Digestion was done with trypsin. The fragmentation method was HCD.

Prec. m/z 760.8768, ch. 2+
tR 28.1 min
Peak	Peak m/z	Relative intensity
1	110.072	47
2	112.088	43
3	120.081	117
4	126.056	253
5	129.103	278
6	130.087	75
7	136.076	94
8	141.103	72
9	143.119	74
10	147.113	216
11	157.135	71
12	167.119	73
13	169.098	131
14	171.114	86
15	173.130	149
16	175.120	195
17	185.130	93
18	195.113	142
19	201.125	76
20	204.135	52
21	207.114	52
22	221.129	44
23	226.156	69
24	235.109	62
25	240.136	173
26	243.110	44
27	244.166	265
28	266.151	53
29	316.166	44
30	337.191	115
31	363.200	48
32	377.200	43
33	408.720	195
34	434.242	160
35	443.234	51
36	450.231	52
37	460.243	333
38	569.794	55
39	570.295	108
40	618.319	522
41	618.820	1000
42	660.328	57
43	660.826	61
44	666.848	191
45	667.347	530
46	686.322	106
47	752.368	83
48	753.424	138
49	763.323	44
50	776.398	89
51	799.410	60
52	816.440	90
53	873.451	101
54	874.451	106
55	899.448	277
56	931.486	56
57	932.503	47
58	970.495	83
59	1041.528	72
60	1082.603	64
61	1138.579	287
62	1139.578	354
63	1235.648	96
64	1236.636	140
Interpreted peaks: y1 +R (175.120), y7 (816.440), y7++ (408.720), y11++ (660.826), b2 +SL (201.125), y3-NH3 (443.234), y6-NH3 (686.322), y7-NH3 (799.410), a2 (173.130), parent-NH3++ (752.368), immonium R-NH3 (112.088), immonium F (120.081)
Best match: SLQNFDIGGERER
P(correct): 0.90
Could also be: nothing close
Modified residues: none | Theoretical neutral mass: 1519.7379 Da | Intensity explained: 14% | Observed mass: 1519.739 Da